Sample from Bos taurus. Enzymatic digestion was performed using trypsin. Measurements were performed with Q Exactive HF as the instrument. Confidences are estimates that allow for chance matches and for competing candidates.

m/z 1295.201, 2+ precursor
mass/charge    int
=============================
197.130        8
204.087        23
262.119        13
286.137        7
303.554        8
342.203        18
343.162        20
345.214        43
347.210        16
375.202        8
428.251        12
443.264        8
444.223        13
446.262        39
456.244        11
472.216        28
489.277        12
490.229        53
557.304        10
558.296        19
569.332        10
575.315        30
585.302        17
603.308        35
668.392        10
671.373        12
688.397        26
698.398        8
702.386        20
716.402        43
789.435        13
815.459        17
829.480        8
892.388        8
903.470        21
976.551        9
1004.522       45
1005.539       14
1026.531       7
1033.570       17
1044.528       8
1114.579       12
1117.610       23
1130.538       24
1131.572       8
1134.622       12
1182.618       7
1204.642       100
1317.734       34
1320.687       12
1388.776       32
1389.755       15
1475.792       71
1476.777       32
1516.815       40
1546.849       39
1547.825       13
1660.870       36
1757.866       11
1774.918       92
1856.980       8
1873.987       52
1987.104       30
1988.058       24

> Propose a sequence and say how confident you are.
FGGIDILVNNASAISLTNTLETPTK, 90%

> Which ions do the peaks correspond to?
| m/z | ion |
|---|---|
| 345.214 | y3 |
| 446.262 | y4 |
| 688.397 | y6 |
| 789.435 | y7 |
| 903.470 | y8 |
| 1004.522 | y9 |
| 1117.610 | y10 |
| 1204.642 | y11 |
| 1317.734 | y12 |
| 1388.776 | y13 |
| 1475.792 | y14 |
| 1546.849 | y15 |
| 1660.870 | y16 |
| 1774.918 | y17 |
| 1873.987 | y18 |
| 1987.104 | y19 |
| 262.119 | b3 |
| 375.202 | b4 |
| 490.229 | b5 |
| 603.308 | b6 |
| 716.402 | b7 |
| 815.459 | b8 |
| 1114.579 | b11 |
| 428.251 | y4-H2O |
| 671.373 | y6-NH3 |
| 1757.866 | y17-NH3 |
| 1856.980 | y18-NH3 |
| 472.216 | b5-H2O |
| 585.302 | b6-H2O |
| 698.398 | b7-H2O |
| 1026.531 | b10-NH3 |
| 347.210 | a4 |
| 575.315 | a6 |
| 342.203 | internal-IDI |
| 343.162 | internal-GGID |

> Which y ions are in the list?
y3, y4, y6, y7, y8, y9, y10, y11, y12, y13, y14, y15, y16, y17, y18 and y19.

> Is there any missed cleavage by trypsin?
None.

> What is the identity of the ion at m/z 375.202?
m/z 375.202 is labelled b4, which refers to the first 4 residues (FGGI), charge 1+.

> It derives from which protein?
Hydroxysteroid dehydrogenase-like protein 2 (HSDL2, A4FUZ6), residues 92 to 116.